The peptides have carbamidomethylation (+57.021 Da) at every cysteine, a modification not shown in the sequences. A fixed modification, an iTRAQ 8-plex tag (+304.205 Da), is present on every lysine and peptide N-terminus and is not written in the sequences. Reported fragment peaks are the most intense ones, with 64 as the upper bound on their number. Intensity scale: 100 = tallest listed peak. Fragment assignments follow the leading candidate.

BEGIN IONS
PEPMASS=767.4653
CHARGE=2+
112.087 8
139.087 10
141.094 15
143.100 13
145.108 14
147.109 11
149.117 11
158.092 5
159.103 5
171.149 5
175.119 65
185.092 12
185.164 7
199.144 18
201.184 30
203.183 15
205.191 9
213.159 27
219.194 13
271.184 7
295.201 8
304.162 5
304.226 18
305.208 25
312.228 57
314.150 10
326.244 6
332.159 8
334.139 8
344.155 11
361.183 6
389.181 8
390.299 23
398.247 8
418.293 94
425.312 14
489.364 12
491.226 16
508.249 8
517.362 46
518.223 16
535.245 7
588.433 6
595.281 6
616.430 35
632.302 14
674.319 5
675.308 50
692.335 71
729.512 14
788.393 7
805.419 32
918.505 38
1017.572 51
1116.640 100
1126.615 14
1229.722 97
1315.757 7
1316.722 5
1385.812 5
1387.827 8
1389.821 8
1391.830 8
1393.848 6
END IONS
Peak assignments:
ion	m/z
y1 +R	175.12
y2 +E	304.16
y3 +G	361.18
y4 +F	508.25
y5 +S	595.28
y6 +P	692.34
y7 +I	805.42
y8 +I	918.51
y9 +V	1017.57
y10 +V	1116.64
b1 +I	418.29
b2 +V	517.36
b3 +V	616.43
b4 +I	729.51
y1-NH3	158.09
y3-NH3	344.16
y4-NH3	491.23
y6-H2O	674.32
y6-NH3	675.31
y7-NH3	788.39
a1	390.30
a2	489.36
a3	588.43
VV-CO internal	171.15
PS internal	185.09
VI-CO internal	185.16
VV internal	199.14
VI internal	213.16
VVI internal	312.23
PSF-H2O internal	314.15
VII internal	326.24
PSF internal	332.16
FGE internal	334.14
PSFG internal	389.18
VVII internal	425.31
PSFGE internal	518.22
Imm-R-NH3	112.09
Candidate: IVVIIPSFGER
ID confidence: 99%
Alternative assignments: none close
Calculated monoisotopic mass: 1532.9233 Da; Share of listed intensity explained: 70%; Bond coverage: 10 of 10; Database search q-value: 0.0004; Source protein: Cysteine synthase (CysK, B7S487); Protein positions: 302-312; Protein's organism: Phaeodactylum tricornutum; Measured neutral mass: 1532.916 Da

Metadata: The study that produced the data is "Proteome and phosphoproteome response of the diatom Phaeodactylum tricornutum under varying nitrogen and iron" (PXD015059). Source organism: Phaeodactylum tricornutum. The sample: material: cells. Enzymatic digestion was performed using trypsin. Tandem mass spectra were obtained on LTQ Orbitrap Velos.